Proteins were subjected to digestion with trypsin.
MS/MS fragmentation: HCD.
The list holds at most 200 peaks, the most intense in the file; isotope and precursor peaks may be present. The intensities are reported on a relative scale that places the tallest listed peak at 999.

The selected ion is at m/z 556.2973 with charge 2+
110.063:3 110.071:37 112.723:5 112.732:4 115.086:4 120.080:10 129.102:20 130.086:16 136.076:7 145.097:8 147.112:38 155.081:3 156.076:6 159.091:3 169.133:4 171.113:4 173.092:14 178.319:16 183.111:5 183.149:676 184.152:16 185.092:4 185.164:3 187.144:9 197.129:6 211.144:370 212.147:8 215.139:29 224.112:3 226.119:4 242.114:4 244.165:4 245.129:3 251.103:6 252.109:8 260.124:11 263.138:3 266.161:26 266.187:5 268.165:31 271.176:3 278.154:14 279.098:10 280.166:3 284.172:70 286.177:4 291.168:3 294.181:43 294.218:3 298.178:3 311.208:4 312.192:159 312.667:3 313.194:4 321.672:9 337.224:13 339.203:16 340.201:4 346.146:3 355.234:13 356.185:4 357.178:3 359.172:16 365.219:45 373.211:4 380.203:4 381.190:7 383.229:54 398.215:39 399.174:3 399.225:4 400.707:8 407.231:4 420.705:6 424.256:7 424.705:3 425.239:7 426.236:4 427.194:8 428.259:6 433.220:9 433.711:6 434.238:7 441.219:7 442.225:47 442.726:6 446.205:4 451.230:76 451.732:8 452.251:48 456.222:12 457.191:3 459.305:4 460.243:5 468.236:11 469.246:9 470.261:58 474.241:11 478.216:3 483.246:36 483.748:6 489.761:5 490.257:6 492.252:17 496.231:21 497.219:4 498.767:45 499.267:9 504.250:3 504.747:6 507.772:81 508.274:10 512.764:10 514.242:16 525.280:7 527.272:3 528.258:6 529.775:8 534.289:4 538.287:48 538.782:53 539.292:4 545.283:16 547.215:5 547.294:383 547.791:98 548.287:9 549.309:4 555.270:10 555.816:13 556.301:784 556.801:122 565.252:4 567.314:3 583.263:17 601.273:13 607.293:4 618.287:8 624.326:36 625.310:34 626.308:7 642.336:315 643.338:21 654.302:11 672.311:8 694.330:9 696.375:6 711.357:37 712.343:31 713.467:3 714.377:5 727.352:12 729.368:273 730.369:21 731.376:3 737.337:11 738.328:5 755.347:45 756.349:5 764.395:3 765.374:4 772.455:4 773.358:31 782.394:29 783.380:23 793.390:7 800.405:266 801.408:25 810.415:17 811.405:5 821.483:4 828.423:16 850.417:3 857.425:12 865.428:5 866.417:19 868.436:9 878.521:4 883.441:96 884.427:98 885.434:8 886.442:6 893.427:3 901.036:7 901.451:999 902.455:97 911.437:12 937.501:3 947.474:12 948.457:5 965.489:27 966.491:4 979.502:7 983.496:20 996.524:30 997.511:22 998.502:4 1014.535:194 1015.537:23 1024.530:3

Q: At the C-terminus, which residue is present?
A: That is lysine (K).

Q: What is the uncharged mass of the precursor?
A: Mass (neutral) 1110.580 Da, computed as (m/z − 1.00728) × 2.

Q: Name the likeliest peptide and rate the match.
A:
  PLTASPFNHK | near certain

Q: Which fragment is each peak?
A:
110.071 → immonium H
120.080 → immonium F
129.102 → y1-H2O
130.086 → y1-NH3
145.097 → int TA-CO
147.112 → y1
155.081 → int TA-H2O
173.092 → int TA
183.149 → a2
184.152 → a2+i
185.092 → int SP
187.144 → int LT-CO
197.129 → int LT-H2O
211.144 → b2
212.147 → b2+i
215.139 → int LT
224.112 → int NH-CO
242.114 → int TAS-H2O
245.129 → int PF
252.109 → int NH
260.124 → int TAS
266.161 → y2-H2O
268.165 → int LTA-H2O
284.172 → y2
286.177 → int LTA
294.181 → b3-H2O
312.192 → b3
313.194 → b3+i
321.672 → y5^2
355.234 → a4
356.185 → y6-H2O^2
357.178 → int TASP
359.172 → int PFN
365.219 → b4-H2O
373.211 → int LTAS
380.203 → y3-H2O
381.190 → y3-NH3
383.229 → b4
398.215 → y3
399.174 → int FNH
400.707 → y7^2
442.225 → y8-H2O^2
442.726 → y8-H2O^2+i
446.205 → int SPFN
451.230 → y8^2
451.732 → y8^2+i
452.251 → b5-H2O
470.261 → b5
474.241 → b9-H2O^2
483.246 → b9^2
483.748 → b9^2+i
496.231 → int PFNH
498.767 → y9-H2O^2
499.267 → y9-H2O^2+i
507.772 → y9^2
508.274 → y9^2+i
527.272 → y4-H2O
528.258 → y4-NH3
545.283 → y4
547.294 → parent-H2O^2
547.791 → parent-H2O^2+i
548.287 → parent-H2O^2+2i
549.309 → b6-H2O
556.301 → parent^2
556.801 → parent^2+i
567.314 → b6
625.310 → y5-NH3
626.308 → y5-NH3+i
642.336 → y5
643.338 → y5+i
696.375 → b7-H2O
711.357 → y6-H2O
712.343 → y6-NH3
714.377 → b7
729.368 → y6
730.369 → y6+i
731.376 → y6+2i
782.394 → y7-H2O
783.380 → y7-NH3
800.405 → y7
801.408 → y7+i
810.415 → b8-H2O
811.405 → b8-NH3
828.423 → b8
883.441 → y8-H2O
884.427 → y8-NH3
885.434 → y8-NH3+i
886.442 → y8-NH3+2i
901.451 → y8
902.455 → y8+i
947.474 → b9-H2O
948.457 → b9-NH3
965.489 → b9
966.491 → b9+i
996.524 → y9-H2O
997.511 → y9-NH3
1014.535 → y9
1015.537 → y9+i

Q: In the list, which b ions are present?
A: b2, b3, b4, b5, b6, b7, b8 and b9.

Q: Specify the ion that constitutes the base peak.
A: The ion at m/z 901.451 is y8, corresponding to the last 8 residues (TASPFNHK), charge 1+.

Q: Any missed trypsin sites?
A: No missed sites.